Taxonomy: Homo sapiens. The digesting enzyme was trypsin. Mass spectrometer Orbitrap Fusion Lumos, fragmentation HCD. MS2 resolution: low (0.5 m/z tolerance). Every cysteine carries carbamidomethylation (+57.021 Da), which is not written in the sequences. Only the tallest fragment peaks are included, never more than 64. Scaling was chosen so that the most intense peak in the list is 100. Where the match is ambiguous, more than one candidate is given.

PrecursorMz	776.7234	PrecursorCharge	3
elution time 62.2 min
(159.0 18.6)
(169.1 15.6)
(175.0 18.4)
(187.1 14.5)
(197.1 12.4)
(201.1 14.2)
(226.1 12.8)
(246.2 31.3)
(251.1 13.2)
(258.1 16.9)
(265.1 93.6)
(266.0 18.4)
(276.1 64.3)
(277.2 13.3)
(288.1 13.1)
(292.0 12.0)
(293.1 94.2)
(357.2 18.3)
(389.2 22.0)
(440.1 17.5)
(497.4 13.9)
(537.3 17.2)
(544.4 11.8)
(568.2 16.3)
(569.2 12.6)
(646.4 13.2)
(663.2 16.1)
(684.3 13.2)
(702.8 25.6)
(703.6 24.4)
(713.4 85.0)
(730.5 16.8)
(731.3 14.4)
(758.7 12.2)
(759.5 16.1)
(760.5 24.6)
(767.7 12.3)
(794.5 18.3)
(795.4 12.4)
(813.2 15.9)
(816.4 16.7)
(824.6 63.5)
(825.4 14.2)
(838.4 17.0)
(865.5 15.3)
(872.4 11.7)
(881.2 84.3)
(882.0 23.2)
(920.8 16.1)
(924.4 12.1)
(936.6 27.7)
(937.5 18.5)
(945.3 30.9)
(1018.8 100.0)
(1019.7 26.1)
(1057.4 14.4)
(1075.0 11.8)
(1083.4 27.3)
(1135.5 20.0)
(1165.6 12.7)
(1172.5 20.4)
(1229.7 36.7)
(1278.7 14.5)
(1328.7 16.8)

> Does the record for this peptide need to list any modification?
No, none to report.

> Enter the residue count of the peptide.
Its length is 19 residues.

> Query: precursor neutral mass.
2327.148 Da. Working: subtract the proton mass 1.00728 from the m/z, then multiply by 3.

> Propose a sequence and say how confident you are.
1) YEFQIQDLRPEDSGIYQVK - 0.99

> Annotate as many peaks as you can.
246.2 [y2] | 265.1 [a2] | 293.1 [b2] | 357.2 [y3-NH3] | 440.1 [b3] | 537.3 [y4] | 568.2 [b4 or y10(2+)] | 702.8 [y12(2+)] | 760.5 [y13(2+)] | 794.5 [y7] | 824.6 [y14(2+)] | 881.2 [y15(2+)] | 924.4 [b7] | 945.3 [y16(2+)] | 1018.8 [y17(2+)] | 1135.5 [y10]

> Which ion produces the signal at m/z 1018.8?
m/z: 1018.8 | Ion: y17(2+) | Description: the last 17 residues (FQIQDLRPEDSGIYQVK), charge 2+

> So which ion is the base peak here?
The identity of the m/z 1018.8 peak is y17(2+): the last 17 residues (FQIQDLRPEDSGIYQVK), charge 2+.

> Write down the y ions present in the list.
y2, y4, y7, y10, y12, y13, y14, y15, y16 and y17.

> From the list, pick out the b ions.
b2, b3 and b7.